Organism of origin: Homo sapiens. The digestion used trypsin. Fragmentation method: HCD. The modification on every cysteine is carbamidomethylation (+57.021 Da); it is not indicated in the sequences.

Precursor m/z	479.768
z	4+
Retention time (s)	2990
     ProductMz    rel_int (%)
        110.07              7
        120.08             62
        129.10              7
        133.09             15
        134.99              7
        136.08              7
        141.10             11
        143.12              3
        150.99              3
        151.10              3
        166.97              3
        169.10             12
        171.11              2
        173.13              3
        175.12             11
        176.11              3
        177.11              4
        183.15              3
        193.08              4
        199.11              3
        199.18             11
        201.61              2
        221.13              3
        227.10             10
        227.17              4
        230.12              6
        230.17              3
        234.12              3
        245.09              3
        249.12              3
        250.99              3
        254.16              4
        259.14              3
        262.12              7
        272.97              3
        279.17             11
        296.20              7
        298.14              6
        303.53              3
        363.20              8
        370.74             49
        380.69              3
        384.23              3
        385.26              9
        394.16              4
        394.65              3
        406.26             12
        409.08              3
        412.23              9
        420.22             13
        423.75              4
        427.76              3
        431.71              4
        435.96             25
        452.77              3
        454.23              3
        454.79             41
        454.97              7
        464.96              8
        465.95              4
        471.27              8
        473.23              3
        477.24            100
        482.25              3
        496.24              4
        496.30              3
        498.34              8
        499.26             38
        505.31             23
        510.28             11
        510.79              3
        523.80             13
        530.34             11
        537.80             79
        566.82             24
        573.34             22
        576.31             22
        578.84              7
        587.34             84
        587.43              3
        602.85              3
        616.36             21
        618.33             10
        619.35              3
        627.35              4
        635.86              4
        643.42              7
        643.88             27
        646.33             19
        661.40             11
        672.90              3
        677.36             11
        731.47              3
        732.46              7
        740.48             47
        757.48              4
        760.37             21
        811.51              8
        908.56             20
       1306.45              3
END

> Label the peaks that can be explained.
y1+ 175.12
y4+ 530.34
y5+ 643.42
y6+ 740.48
y6++ 370.74
y7+ 811.51
y7++ 406.26
y8+ 908.56
y8++ 454.79
y8+++ 303.53
y9++ 505.31
y10++ 578.84
y11++ 635.86
b2+ 254.16
b4+ 412.23
b5+ 499.26
b6+ 646.33
b7+ 760.37
b7++ 380.69
b8++ 454.23
y3-H2O+ 384.23
y9-H2O++ 496.30
y11-NH3++ 627.35
b9-NH3++ 496.24
a5+ 471.27
a6+ 618.33
immonium F 120.08

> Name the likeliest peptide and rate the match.
RPTGSFNFTPAPLKNLR
Confidence: 99%

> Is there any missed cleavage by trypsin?
Missed sites: 1, after K14.

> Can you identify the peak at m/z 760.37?
mz=760.37; ion=b7+; description=the first 7 residues (RPTGSFN), charge 1+

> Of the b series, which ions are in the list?
b2, b4, b5, b6, b7 and b8.